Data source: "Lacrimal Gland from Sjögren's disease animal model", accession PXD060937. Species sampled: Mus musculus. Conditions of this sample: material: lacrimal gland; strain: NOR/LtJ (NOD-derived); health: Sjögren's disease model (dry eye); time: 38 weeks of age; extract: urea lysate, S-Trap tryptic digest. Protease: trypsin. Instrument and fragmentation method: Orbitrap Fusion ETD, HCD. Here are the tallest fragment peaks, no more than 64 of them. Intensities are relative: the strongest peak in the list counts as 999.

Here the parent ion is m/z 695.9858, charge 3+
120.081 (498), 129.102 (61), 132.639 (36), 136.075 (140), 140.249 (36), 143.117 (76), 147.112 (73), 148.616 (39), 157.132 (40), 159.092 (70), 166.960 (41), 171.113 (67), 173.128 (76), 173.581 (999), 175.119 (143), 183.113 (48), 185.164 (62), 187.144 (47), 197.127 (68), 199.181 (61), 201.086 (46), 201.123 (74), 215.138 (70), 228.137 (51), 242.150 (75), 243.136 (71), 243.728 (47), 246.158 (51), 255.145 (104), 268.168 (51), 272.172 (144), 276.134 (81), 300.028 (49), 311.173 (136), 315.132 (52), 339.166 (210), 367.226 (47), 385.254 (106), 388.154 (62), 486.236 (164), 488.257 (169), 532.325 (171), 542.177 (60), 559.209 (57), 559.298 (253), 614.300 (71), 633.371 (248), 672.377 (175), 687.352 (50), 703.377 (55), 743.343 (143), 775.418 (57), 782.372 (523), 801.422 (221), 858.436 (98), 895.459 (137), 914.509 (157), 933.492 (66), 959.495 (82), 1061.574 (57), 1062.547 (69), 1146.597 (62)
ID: [-17.0265]-QNLFQEADDFLC[+45.9877]TFLPR [0.99]
Mods: cyclisation to pyroglutamate on the N-terminus and methylthio (MMTS) blocking on C12 | Elemental formula: C94H136N22O28S2 | Error: +1.0 ppm | Share of listed intensity explained: 38% | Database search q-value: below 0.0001 | From protein: Proteasome activator complex subunit 2 (Psme2, P97372) | Location: 22-38 | Observed mass: 2084.936 Da | Order not shown by the fragments: Q1-L3, A7-F10
Peak annotations:
175.12: y1
272.17: y2
385.25: y3
532.33: y4
633.37: y5
782.37: y6
895.46: y7
339.17: b3
486.24: b4
614.30: b5
743.34: b6
255.15: y2-NH3
311.17: a3
120.08: immonium F